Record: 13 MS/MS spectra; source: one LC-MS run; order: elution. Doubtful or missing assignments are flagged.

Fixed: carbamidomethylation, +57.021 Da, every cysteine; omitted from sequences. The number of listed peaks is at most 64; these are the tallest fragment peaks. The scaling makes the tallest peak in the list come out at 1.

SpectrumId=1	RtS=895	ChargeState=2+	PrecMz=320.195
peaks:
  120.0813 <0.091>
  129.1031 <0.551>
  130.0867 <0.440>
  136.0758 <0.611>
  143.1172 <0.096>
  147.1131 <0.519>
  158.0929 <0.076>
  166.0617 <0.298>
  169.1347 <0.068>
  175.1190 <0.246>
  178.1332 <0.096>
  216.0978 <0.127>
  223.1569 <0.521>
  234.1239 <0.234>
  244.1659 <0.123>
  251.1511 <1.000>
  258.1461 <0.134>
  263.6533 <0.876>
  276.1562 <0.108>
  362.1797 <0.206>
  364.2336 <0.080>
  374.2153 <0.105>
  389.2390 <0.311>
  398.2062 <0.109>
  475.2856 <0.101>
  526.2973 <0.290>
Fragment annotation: no ion series assigned
Rank 1: unidentified

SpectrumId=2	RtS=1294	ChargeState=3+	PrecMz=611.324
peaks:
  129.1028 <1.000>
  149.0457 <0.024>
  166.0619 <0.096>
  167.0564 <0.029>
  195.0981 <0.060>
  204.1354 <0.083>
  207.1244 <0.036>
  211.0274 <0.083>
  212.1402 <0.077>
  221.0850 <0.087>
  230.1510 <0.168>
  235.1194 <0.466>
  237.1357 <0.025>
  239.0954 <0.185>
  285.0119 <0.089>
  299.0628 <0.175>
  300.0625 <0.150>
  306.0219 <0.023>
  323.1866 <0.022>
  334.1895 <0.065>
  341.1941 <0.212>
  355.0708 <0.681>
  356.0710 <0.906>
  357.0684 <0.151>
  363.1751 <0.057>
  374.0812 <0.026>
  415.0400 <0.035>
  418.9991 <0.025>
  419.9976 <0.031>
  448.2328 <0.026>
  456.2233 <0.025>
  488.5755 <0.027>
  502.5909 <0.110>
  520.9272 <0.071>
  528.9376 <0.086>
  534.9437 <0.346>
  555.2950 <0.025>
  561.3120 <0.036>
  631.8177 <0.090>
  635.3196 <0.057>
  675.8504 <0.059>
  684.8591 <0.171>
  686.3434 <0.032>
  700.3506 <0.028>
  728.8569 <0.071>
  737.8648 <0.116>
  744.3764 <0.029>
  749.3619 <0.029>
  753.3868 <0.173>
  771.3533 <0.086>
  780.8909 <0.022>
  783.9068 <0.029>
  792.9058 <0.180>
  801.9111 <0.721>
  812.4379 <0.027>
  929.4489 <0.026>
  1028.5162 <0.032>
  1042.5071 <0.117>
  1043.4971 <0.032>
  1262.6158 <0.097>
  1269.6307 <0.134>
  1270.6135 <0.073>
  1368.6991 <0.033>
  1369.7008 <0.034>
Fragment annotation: no ion series assigned
Rank 1: no confident match

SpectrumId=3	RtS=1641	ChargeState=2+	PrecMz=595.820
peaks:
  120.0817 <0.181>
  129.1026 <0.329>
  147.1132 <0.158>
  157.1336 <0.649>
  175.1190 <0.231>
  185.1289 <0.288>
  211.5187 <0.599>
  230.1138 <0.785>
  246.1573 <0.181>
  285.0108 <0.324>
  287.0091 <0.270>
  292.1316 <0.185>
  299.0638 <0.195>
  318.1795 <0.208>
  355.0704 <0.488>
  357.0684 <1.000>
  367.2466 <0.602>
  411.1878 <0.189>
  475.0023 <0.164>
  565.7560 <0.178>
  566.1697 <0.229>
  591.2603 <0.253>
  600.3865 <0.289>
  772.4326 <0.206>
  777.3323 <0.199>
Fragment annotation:
175.1190  y1 +R
246.1573  y2 +A
600.3865  y6
772.4326  y8 +GD
591.2603  b5
120.0817  immonium F
Rank 1: FRDGDVGVVAR
Confidence in the match: 75%

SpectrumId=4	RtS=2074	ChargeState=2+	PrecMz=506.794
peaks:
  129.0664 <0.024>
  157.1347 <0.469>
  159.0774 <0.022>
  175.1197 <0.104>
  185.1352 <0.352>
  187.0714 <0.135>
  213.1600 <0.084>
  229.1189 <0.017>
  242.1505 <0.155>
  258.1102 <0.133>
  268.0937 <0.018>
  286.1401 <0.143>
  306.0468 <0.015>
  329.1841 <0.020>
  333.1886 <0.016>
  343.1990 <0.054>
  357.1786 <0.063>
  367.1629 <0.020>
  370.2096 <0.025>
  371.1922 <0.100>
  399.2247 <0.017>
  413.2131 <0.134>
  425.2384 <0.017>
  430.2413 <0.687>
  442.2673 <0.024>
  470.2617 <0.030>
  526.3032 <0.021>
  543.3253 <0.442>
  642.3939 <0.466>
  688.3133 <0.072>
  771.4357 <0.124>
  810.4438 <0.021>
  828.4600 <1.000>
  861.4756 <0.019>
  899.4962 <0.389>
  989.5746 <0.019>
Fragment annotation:
175.1197  y1 +R
333.1886  y3 +SA
430.2413  y4 +P
543.3253  y5 +L
642.3939  y6 +V
771.4357  y7 +E
828.4600  y8 +G
899.4962  y9 +A
242.1505  b3 +LAG
371.1922  b4 +E
470.2617  b5 +V
413.2131  y4-17
526.3032  y5-17
810.4438  y8-18
157.1347  a2
343.1990  a4
442.2673  a5
129.0664  internal AG
159.0774  internal SA
187.0714  internal GE
213.1600  internal VL
229.1189  internal EV
258.1102  internal AGE
286.1401  internal GEV
357.1786  internal AGEV
399.2247  internal GEVL
Rank 1: LAGEVLPSAR
Confidence in the match: 90%
Modified residues: none
Share of listed intensity explained: 89%
Order not shown by the fragments: S8-A9

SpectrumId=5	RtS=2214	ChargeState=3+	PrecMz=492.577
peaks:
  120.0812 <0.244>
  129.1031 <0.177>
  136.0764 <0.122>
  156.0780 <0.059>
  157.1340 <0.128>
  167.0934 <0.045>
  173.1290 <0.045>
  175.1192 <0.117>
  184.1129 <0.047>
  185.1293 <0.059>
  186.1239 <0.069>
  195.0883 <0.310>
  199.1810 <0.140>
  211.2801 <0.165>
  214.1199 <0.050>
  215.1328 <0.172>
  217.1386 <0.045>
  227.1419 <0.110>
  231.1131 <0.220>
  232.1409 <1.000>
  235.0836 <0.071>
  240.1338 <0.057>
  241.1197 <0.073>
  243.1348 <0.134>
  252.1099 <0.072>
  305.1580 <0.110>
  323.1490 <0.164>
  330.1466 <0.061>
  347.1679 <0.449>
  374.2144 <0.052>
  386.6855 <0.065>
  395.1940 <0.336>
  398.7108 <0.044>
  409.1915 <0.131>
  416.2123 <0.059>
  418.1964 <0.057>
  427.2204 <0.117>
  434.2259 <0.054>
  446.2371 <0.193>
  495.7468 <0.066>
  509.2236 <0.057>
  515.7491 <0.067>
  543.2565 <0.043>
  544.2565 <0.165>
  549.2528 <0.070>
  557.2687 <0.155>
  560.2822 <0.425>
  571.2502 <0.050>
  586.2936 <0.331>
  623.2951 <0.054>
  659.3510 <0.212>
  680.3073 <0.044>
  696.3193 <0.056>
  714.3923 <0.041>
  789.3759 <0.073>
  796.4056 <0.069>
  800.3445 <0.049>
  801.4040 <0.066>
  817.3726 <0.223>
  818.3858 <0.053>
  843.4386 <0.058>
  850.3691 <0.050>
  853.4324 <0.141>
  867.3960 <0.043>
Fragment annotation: no ion series assigned
Rank 1: no peptide assigned

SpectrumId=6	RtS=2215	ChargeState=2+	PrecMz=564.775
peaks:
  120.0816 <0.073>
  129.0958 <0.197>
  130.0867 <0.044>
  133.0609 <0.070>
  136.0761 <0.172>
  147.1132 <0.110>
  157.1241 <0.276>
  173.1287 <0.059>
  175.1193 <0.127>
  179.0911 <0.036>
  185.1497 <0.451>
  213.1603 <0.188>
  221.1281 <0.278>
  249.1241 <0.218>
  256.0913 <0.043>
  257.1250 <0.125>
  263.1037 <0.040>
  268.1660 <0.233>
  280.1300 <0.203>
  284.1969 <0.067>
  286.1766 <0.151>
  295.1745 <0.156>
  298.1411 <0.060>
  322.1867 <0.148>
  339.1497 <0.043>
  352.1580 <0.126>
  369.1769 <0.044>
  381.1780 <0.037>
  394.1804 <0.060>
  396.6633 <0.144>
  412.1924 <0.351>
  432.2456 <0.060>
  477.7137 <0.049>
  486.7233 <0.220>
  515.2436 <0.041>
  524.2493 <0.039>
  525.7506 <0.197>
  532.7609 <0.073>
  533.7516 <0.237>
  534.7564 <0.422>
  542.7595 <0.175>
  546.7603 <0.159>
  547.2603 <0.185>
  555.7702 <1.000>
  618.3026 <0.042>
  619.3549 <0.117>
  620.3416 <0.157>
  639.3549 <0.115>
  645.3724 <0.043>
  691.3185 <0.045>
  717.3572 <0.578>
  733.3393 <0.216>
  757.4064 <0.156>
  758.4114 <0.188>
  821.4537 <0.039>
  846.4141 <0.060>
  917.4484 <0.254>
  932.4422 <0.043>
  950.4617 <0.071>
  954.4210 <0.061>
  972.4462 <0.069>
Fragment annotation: no ion series assigned
Rank 1: no peptide assigned

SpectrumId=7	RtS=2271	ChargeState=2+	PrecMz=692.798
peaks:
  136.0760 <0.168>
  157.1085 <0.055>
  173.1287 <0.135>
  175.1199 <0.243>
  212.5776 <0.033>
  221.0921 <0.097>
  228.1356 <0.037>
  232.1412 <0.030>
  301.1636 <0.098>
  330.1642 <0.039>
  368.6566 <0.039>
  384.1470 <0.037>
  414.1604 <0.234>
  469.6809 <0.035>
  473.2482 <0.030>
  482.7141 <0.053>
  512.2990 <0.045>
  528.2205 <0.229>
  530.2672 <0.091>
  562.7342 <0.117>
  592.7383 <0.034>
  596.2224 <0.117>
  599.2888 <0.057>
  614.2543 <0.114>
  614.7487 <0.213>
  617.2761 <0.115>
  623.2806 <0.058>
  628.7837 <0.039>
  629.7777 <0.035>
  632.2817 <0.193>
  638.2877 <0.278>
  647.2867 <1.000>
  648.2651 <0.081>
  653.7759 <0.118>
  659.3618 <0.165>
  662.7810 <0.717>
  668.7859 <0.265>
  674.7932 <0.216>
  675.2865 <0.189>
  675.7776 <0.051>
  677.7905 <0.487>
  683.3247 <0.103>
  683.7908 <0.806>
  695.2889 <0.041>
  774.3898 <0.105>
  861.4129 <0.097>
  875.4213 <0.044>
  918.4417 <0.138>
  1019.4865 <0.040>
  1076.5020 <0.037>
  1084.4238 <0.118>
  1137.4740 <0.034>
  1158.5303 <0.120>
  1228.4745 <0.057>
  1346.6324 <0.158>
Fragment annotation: no ion series assigned
Rank 1: not identified

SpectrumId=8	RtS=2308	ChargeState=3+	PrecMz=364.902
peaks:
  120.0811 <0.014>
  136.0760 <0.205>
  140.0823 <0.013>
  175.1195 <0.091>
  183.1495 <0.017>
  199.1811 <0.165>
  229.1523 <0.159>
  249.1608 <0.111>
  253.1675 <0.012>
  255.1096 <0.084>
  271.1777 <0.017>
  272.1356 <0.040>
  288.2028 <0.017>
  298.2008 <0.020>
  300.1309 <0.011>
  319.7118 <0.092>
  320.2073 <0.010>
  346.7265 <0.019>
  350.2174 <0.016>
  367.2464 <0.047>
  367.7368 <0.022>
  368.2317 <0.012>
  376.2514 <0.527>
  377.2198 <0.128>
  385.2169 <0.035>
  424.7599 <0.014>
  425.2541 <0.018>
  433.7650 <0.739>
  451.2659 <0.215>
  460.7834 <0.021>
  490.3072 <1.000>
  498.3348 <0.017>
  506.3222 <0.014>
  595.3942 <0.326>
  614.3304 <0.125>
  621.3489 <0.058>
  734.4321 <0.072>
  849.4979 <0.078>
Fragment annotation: no ion series assigned
Rank 1: none found

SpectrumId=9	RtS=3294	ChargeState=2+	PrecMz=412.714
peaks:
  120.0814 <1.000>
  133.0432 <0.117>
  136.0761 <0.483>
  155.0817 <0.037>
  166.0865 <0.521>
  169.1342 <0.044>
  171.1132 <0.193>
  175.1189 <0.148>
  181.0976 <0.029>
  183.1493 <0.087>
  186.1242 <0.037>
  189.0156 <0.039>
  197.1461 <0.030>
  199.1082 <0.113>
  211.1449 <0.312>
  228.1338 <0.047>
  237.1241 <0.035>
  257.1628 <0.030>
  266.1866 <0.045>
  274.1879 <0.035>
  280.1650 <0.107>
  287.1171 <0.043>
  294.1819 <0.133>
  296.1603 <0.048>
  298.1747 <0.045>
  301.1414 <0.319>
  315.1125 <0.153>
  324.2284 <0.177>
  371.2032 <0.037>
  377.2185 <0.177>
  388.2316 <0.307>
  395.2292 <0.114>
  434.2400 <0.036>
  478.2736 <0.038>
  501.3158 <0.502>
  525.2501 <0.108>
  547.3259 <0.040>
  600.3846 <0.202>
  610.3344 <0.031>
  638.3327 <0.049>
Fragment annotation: no ion series assigned
Rank 1: unassigned

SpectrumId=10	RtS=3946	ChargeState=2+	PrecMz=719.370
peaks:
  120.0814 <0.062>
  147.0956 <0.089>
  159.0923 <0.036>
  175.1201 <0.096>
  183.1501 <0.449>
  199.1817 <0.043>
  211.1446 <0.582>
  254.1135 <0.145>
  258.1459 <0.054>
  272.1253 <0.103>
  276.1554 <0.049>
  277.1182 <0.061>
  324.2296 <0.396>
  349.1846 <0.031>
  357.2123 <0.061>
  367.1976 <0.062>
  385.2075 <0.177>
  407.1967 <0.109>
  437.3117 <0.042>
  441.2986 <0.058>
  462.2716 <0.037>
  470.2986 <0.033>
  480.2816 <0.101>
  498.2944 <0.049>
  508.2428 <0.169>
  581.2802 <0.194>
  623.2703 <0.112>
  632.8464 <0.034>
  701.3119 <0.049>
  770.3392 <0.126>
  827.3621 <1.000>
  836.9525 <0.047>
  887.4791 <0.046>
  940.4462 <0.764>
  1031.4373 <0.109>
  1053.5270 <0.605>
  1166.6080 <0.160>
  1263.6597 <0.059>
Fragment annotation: no ion series assigned
Rank 1: not identified

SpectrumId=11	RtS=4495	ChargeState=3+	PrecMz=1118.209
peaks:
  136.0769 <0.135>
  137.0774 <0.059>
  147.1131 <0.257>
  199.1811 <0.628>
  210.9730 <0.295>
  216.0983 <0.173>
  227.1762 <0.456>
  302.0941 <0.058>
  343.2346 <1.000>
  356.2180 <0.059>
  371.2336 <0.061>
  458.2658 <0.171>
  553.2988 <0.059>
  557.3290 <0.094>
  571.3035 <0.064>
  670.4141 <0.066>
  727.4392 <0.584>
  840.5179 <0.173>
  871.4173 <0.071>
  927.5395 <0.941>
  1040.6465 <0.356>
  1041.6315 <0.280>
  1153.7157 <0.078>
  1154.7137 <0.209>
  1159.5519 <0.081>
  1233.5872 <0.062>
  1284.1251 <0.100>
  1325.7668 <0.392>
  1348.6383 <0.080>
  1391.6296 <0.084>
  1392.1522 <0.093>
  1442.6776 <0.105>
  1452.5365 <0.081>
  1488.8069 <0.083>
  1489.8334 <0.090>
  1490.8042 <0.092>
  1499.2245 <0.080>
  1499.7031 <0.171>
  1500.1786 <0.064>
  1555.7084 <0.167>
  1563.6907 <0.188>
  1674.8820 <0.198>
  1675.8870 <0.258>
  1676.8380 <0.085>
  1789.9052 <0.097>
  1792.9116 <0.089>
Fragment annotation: no ion series assigned
Rank 1: none found

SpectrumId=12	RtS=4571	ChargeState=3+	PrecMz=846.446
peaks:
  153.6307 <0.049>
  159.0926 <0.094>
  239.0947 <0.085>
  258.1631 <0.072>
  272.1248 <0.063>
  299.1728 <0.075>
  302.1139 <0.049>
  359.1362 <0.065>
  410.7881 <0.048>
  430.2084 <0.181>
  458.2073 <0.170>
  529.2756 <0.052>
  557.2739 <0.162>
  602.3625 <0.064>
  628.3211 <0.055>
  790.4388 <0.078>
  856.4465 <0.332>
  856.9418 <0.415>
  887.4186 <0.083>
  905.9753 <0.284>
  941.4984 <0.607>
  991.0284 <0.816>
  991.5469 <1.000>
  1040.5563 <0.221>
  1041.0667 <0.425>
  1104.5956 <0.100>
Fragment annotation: no ion series assigned
Rank 1: none found

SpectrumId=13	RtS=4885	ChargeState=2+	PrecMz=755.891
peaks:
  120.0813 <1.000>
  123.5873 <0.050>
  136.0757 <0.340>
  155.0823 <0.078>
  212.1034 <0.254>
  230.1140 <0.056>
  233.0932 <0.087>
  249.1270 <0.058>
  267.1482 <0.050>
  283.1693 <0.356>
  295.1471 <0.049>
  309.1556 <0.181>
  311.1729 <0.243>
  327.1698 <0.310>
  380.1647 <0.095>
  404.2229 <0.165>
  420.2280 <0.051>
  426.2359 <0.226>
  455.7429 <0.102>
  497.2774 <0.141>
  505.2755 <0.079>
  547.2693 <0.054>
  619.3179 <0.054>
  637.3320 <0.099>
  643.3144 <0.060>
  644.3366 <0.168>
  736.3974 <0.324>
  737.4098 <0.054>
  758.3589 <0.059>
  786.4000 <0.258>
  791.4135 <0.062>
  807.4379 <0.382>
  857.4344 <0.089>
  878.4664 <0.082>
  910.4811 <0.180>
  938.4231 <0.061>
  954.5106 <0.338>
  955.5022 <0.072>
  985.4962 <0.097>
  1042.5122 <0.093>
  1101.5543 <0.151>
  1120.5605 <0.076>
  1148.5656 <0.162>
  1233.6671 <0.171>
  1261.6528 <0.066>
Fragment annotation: no ion series assigned
Rank 1: unassigned
Some peaks fit a peptide that may have been co-isolated: WGVSAAAPVAVAAAGGAAPAAAAEEK [z=3] - y5 547.2693, y8 786.4000, y9 857.4344, b10 910.4811, y11 985.4962, y12 1042.5122

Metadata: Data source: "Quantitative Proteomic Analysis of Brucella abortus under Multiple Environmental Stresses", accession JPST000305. Sample origin: Brucella abortus. Recorded for this sample: strain: 104-M; material: cells. enzyme=trypsin. Data were collected on Q Exactive.